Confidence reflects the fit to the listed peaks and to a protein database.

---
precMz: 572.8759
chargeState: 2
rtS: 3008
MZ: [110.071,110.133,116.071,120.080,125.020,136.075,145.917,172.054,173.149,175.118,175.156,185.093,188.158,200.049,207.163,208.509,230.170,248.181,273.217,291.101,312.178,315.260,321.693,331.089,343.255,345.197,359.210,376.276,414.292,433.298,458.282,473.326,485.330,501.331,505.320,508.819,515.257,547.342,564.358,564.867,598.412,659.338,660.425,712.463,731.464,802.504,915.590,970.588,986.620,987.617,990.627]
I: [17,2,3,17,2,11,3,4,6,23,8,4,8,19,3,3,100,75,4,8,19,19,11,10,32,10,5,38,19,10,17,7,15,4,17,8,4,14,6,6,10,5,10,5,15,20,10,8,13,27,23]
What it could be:
1) [TMT6plex]-LAALNGK[TMT6plex] [0.99]
Formula: C46[13C]8H95N11[15N]2O13 | Calculated mass: 1143.7381 Da | Mass error: -0.8 ppm | Share of listed intensity explained: 43% | Bonds covered: 6 of 6 | Neutral mass: 1143.737 Da
Marked peaks:
230.170  tag ion
315.260  a1
343.255  b1
376.276  y1
414.292  b2
433.298  y2
485.330  b3
547.342  y3
564.358  parent-NH3++
598.412  b4
660.425  y4
712.463  b5
731.464  y5
802.504  y6

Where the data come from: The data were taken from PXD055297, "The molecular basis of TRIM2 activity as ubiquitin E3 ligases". The study's record names Homo sapiens and Mus musculus. The study identifies ubiquitination substrates of the E3 ligase TRIM2 with ubiquitin-specific proximity labelling and TMT proteomics in transfected HEK293-T cells, maps TMEM106B ubiquitination sites and interactors, and profiles the full proteome of wild type versus TRIM2/TRIM3 double knockout mouse stem cell-derived neurons. The sample: method: TMT isobaric labelling, high pH reversed-phase fractionation, nanoLC-MS/MS DDA; fraction: fraction 7. Proteins were subjected to digestion with trypsin. Fragmentation | HCD.